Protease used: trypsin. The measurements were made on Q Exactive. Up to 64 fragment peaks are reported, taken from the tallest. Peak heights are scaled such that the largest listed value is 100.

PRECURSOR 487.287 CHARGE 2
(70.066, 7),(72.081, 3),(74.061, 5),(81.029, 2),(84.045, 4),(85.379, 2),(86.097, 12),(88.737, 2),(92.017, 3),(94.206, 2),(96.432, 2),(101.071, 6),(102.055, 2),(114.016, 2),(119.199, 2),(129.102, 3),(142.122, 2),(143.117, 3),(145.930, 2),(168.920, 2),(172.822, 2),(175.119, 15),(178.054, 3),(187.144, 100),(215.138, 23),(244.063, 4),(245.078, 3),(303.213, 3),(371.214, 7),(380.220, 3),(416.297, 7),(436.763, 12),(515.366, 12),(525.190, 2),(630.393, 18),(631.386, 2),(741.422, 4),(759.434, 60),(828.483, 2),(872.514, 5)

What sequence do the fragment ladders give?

Precursor m/z 487.287, charge 2+, neutral mass 972.559 Da.

y series, C-terminal residue first, counted from water plus a proton (19.018):
y1 175.119: +156.101 = R
y2 303.213: +128.094 = K
y3 416.297: +113.084 = L/I
y4 515.366: +99.069 = V
y5 630.393: +115.027 = D
y6 759.434: +129.041 = E
y7 872.514: +113.080 = L/I
What is left from the last y ion to MH+: 101.05 = T

The peptide TLEDVLKR is the match, with a theoretical mass of 972.560 Da. The steps do not tell L from I, so the letters chosen there are not shown by the ladders.

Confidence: very high, 99%
Matched peaks: 72.081: V immonium; 74.061: a1; 84.045: E-H2O immonium; 86.097: L/I immonium; 102.055: E immonium; 175.119: y1; 187.144: a2; 215.138: b2; 245.078: int. ED; 303.213: y2; 371.214: y6-H2O++; 380.220: y6++; 416.297: y3; 436.763: y7++; 515.366: y4; 630.393: y5; 741.422: y6-H2O; 759.434: y6; 872.514: y7